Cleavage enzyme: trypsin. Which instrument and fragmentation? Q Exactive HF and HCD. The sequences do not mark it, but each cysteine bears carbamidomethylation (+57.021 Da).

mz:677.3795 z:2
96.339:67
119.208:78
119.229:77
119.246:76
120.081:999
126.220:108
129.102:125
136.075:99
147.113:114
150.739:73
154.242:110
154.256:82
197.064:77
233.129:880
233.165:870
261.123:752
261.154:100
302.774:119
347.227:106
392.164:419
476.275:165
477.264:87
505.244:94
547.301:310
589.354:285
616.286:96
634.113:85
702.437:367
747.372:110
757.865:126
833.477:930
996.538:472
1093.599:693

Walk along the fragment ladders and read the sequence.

Charge 2+ and m/z 677.3795 put the neutral mass of the precursor at 1352.744 Da.

y series, C-terminal residue first, counted from water plus a proton (19.018):
y1 147.113: +128.095 = K
y3 347.227: +200.114 = a gap that fits L/I + S, or T + V (order open)
y4 476.275: +129.048 = E
y5 589.354: +113.079 = L/I
y6 702.437: +113.083 = L/I
y7 833.477: +131.040 = M
y8 996.538: +163.061 = Y
y9 1093.599: +97.061 = P
Spacing between the final y ion and MH+: 260.15 = a gap that fits F + L/I (order open)

What the steps support is {260.15}PYMLLE{200.114}K; they leave the rest open. Each L may be isoleucine.

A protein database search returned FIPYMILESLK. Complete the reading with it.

Gap 260.15 -> FI (260.152)
Gap 200.114 -> SL (200.116)
Total: 1352.741 Da calculated, 1352.744 Da from the precursor.

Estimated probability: 0.99
Fragment ions:
imm. F	120.081
y1-H2O+	129.102
imm. Y	136.075
y1+	147.113
int. PY-CO	233.129
a2+	233.165
int. PY	261.123
y3+	347.227
int. PYM	392.164
y4+	476.275
int. IPYM	505.244
y9++	547.301
y5+	589.354
y6+	702.437
int. PYMILE	747.372
y7+	833.477
y8+	996.538
y9+	1093.599